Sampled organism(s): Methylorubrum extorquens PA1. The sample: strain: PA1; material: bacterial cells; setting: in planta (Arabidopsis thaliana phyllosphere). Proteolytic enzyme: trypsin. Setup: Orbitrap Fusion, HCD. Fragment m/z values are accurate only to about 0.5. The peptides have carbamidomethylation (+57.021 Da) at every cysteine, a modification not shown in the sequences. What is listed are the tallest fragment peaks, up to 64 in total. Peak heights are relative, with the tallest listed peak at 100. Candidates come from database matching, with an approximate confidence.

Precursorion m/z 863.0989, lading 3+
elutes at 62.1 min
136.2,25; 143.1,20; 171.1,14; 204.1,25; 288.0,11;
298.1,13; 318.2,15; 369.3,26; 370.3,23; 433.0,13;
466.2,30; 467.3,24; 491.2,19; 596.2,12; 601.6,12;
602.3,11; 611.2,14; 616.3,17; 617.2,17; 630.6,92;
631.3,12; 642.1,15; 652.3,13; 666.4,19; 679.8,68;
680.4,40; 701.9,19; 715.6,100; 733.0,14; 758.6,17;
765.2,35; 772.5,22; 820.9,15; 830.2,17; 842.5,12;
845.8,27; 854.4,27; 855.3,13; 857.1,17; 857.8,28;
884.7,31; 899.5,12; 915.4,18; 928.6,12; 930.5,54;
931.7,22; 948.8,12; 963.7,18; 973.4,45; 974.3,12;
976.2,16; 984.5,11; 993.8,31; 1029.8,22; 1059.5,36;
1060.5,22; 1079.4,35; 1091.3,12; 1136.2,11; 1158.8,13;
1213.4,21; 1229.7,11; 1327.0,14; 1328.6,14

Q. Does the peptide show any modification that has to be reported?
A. The answer is no.

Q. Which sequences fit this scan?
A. YDSVHGRFPAEVAVEGDDIVINGK
Estimated probability: 99%
Other contenders: none in contention

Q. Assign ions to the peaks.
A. 136.2 [Y immonium] | 204.1 [y2] | 318.2 [y3] | 630.6 [b11^2] | 679.8 [b12^2] | 715.6 [b13^2] | 758.6 [y7] | 765.2 [y15^2 or b14^2] | 915.4 [b17^2] | 930.5 [y9] | 931.7 [y9 isotope] | 973.4 [b18^2] | 993.8 [y19^2] | 1029.8 [b19^2] | 1059.5 [y10 or b9] | 1079.4 [b20^2] | 1158.8 [y11] | 1229.7 [y12] | 1328.6 [y13]

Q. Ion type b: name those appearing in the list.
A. b11, b12, b13, b17, b18, b19 and b20.

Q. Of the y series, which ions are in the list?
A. y2, y3, y7, y9, y11, y12, y13 and y19.

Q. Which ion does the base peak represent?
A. Peak at m/z 715.6, assigned b13^2: the first 13 residues (YDSVHGRFPAEVA), charge 2+.